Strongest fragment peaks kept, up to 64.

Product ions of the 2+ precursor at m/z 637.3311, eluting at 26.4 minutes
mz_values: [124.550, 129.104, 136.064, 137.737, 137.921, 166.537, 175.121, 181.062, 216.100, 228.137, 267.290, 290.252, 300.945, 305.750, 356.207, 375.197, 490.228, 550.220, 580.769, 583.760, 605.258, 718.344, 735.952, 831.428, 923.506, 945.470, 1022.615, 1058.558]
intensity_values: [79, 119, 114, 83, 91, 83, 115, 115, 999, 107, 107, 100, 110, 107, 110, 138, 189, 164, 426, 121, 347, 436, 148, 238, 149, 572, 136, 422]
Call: SQINLIDDEAR, probability 99%
Elemental formula: C52H88N16O21
Intensity explained: 58%
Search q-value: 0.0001
Neutral mass: 1272.648 Da
Order taken from the database: S1-Q2, D8-A10
Assignments: 175.121 -> y1, 490.228 -> y4, 605.258 -> y5, 718.344 -> y6, 831.428 -> y7, 945.470 -> y8, 1058.558 -> y9, 216.100 -> b2, 228.137 -> internal-IN

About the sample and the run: The digestion used trypsin. Setup: Orbitrap Fusion, HCD.